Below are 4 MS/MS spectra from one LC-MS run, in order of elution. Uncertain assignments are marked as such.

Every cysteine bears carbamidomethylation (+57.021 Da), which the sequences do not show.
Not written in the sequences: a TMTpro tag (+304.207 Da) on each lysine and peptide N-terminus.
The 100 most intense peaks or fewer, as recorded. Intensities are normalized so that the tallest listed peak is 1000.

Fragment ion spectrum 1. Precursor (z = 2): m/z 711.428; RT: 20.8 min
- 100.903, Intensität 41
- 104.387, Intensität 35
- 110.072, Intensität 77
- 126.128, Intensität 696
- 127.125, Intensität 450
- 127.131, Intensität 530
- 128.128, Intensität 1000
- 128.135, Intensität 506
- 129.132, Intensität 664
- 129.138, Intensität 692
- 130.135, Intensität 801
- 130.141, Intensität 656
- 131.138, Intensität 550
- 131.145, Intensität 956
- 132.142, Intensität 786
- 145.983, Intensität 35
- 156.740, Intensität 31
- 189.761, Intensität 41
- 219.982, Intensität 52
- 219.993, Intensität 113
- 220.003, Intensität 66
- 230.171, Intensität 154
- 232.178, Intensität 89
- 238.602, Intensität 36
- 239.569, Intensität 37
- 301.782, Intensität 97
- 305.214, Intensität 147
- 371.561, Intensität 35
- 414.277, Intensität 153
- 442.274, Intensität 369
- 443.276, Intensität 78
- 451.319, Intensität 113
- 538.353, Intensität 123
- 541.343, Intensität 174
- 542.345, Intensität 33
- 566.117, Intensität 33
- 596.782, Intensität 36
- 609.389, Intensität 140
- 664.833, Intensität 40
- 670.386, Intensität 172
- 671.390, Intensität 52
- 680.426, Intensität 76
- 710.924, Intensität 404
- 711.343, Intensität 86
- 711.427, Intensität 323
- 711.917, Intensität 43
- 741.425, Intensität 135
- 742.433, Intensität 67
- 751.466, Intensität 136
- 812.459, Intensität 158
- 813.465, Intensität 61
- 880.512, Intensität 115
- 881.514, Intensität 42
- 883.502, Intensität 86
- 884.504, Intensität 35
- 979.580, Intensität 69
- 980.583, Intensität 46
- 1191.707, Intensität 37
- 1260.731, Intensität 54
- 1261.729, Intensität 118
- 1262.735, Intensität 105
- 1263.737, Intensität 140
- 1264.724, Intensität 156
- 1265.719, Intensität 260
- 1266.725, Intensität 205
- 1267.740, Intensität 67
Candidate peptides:
* HVEAAASK with an M+1 precursor (confidence 99%)
Mods: only the fixed ones | Source protein: SKP1-like protein 1A (SKP1A, Q39255) | Protein's organism: Arabidopsis thaliana | Measured neutral mass: 1420.841 Da (M+1 peak)
Fragment annotation:
110.072 H immonium
126.128 reporter ion
127.125 reporter ion
127.131 reporter ion
128.128 reporter ion
128.135 reporter ion
129.132 reporter ion
129.138 reporter ion
130.135 reporter ion
130.141 reporter ion
131.138 reporter ion
131.145 reporter ion
132.142 reporter ion
305.214 intact tag
414.277 a1
442.274 b1
443.276 b1 isotope
451.319 y1
538.353 y2
541.343 b2
542.345 b2 isotope
609.389 y3
670.386 b3
671.390 b3 isotope
680.426 y4
710.924 prec++
711.427 prec++ isotope
741.425 b4
742.433 b4 isotope
751.466 y5
812.459 b5
813.465 b5 isotope
880.512 y6
881.514 y6 isotope
883.502 b6
884.504 b6 isotope
979.580 y7
980.583 y7 isotope

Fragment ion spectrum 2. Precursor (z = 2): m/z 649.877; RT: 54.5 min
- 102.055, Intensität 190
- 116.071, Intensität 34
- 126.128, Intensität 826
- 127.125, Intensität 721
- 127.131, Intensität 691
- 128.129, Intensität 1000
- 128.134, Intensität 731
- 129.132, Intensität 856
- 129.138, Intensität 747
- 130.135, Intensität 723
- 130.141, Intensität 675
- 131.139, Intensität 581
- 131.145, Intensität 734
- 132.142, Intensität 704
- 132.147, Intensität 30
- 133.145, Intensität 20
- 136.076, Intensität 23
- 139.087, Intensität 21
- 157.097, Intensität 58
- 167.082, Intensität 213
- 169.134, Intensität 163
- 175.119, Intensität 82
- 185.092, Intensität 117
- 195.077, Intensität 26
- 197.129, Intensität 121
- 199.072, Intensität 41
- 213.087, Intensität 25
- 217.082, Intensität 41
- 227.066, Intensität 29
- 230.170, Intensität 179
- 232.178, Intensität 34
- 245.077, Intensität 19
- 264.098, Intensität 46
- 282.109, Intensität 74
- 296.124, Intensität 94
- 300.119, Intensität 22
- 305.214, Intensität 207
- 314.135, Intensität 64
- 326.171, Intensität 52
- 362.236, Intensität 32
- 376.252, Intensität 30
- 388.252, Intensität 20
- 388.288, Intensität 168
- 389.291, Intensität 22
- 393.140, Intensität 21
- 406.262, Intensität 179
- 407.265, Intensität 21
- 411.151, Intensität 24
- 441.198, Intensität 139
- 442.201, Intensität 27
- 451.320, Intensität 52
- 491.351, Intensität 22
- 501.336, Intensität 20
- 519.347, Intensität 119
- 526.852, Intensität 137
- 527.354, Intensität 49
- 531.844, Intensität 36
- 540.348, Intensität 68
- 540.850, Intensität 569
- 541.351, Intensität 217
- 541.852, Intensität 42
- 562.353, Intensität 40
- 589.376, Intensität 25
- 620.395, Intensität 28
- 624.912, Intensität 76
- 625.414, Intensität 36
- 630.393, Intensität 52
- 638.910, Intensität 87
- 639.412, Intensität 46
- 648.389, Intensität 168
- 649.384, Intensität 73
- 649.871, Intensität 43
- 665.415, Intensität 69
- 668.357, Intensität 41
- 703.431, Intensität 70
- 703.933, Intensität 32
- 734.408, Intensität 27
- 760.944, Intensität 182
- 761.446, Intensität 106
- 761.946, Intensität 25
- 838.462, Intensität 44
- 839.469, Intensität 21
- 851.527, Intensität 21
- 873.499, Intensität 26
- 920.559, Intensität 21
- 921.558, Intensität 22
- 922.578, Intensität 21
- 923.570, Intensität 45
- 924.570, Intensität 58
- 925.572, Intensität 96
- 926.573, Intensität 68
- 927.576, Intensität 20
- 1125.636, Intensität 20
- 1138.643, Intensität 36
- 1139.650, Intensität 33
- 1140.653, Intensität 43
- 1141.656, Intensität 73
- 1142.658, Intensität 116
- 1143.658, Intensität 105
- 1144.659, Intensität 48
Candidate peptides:
* AYELGLATR with an M+1 precursor (confidence 75%)
Measured neutral mass: 1297.739 Da (M+1 peak)
Fragment annotation:
102.055 E immonium
126.128 reporter ion
127.125 reporter ion
127.131 reporter ion
128.129 reporter ion
128.134 reporter ion
129.132 reporter ion
129.138 reporter ion
130.135 reporter ion
130.141 reporter ion
131.139 reporter ion
131.145 reporter ion
132.142 reporter ion
132.147 reporter ion
133.145 reporter ion
136.076 Y immonium
175.119 y1
305.214 intact tag
376.252 b1
630.393 y6
668.357 b3
838.462 b5
839.469 b5 isotope

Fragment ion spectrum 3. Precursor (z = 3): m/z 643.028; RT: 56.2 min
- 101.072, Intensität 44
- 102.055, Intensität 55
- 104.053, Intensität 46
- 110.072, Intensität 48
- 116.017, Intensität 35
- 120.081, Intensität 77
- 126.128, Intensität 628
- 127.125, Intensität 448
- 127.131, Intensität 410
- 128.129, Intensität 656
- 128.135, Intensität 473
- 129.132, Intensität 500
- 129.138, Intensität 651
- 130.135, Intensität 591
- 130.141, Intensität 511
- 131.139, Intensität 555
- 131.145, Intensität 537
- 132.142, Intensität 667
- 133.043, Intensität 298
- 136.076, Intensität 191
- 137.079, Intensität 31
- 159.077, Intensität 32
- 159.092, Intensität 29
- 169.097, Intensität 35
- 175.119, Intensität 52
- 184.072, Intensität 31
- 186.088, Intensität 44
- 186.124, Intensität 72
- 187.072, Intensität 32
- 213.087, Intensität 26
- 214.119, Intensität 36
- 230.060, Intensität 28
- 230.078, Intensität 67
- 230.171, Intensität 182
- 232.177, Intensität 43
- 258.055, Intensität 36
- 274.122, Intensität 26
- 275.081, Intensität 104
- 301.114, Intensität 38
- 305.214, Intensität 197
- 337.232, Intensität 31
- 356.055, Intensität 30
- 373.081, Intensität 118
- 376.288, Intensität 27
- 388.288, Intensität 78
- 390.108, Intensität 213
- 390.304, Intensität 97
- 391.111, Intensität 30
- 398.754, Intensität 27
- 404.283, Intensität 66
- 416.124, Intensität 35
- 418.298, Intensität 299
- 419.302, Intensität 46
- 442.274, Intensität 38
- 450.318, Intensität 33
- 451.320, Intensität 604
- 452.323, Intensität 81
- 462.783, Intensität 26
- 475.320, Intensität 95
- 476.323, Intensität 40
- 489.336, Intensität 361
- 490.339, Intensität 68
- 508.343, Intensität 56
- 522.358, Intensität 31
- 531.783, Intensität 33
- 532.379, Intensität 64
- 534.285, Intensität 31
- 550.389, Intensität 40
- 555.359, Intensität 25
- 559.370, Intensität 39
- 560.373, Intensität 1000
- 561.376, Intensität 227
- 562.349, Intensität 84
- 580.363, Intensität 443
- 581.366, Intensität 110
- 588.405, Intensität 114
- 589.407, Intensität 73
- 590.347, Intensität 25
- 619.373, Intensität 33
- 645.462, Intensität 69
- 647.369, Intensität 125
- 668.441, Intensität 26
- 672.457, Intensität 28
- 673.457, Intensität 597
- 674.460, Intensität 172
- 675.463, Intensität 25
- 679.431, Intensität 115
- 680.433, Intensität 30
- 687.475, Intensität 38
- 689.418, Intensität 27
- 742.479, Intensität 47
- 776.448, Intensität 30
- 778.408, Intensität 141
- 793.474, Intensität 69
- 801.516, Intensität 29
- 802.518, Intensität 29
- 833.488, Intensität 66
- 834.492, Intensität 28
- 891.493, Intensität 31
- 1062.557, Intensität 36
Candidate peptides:
* IAAICNDANVEK with an M+1 precursor (confidence 99%)
Mods: only the fixed ones | Measured neutral mass: 1926.062 Da (M+1 peak)
Fragment annotation:
102.055 E immonium
126.128 reporter ion
127.125 reporter ion
127.131 reporter ion
128.129 reporter ion
128.135 reporter ion
129.132 reporter ion
129.138 reporter ion
130.135 reporter ion
130.141 reporter ion
131.139 reporter ion
131.145 reporter ion
132.142 reporter ion
133.043 C(cam) immonium
159.077 internal DA-CO
186.088 internal AN
186.124 internal NV-CO
187.072 internal DA
214.119 internal NV
230.078 internal ND
274.122 internal IC
275.081 internal CN
301.114 internal NDA
305.214 intact tag
390.108 internal CND
390.304 a1
391.111 internal CND isotope
418.298 b1
419.302 b1 isotope
451.320 y1
452.323 y1 isotope
489.336 b2
490.339 b2 isotope
532.379 a3
560.373 b3
561.376 b3 isotope
562.349 y2-H2O
580.363 y2
581.366 y2 isotope
645.462 a4
673.457 b4
674.460 b4 isotope
675.463 b4 2nd isotope
679.431 y3
680.433 y3 isotope
776.448 y4-NH3
793.474 y4
833.488 b5
834.492 b5 isotope
1062.557 b7

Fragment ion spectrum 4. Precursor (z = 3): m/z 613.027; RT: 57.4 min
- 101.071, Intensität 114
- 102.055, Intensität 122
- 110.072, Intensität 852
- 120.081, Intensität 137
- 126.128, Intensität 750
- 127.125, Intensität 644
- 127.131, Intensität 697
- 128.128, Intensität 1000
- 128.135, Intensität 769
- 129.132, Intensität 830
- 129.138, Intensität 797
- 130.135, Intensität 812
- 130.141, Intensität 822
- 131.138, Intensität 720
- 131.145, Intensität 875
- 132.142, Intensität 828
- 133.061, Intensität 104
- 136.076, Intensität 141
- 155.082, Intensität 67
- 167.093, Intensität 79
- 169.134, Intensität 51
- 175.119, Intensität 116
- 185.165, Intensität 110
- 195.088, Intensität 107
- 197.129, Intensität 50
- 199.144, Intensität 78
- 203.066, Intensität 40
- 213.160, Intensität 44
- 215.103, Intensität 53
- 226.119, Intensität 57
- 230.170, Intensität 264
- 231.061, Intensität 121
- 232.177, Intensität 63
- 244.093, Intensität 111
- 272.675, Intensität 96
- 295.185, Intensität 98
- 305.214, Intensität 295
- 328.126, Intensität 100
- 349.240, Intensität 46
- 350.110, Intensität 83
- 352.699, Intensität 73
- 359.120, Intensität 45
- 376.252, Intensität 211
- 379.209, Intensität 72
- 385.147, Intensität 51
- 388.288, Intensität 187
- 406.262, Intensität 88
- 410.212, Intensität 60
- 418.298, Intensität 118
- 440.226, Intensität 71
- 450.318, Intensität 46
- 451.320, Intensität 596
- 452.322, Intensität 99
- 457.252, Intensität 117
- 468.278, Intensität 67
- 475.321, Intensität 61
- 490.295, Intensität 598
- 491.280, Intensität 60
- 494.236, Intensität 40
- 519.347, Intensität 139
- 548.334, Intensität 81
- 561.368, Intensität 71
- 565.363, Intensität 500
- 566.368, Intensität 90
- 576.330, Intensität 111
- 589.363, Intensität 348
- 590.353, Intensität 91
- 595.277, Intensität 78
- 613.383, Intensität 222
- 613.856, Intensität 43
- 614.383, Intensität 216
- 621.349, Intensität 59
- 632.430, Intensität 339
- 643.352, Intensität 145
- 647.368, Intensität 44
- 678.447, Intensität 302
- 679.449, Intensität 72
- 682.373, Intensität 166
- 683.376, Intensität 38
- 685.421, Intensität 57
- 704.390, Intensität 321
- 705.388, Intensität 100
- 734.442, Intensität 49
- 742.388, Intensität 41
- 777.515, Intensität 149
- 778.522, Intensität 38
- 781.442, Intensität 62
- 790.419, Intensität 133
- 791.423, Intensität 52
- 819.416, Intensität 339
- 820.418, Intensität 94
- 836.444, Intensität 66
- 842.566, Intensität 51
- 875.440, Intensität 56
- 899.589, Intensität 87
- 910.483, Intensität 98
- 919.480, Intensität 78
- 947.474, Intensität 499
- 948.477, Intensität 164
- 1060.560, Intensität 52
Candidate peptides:
* ANVDDQIVLNK (confidence 99%)
Mods: only the fixed ones | Measured neutral mass: 1836.059 Da
Fragment annotation:
101.071 Q immonium
126.128 reporter ion
127.125 reporter ion
127.131 reporter ion
128.128 reporter ion
128.135 reporter ion
129.132 reporter ion
129.138 reporter ion
130.135 reporter ion
130.141 reporter ion
131.138 reporter ion
131.145 reporter ion
132.142 reporter ion
305.214 intact tag
359.120 internal DDQ
376.252 b1
451.320 y1
452.322 y1 isotope
490.295 b2
548.334 y2-NH3
561.368 a3
565.363 y2
566.368 y2 isotope
589.363 b3
678.447 y3
679.449 y3 isotope
704.390 b4
705.388 b4 isotope
777.515 y4
778.522 y4 isotope
791.423 a5
819.416 b5
820.418 b5 isotope
919.480 a6
947.474 b6
948.477 b6 isotope
1060.560 b7

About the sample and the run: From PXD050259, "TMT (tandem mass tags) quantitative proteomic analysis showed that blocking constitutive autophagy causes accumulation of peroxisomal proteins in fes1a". Organism(s): Arabidopsis thaliana. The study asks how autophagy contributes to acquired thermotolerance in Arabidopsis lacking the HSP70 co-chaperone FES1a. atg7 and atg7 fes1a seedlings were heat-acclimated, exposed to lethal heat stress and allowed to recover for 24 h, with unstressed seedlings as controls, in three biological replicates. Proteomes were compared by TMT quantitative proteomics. Recorded for this sample: material: seedlings; medium: MS solid medium. The peptides result from digestion with trypsin. Fragment spectra were generated by HCD and measured on Q Exactive HF.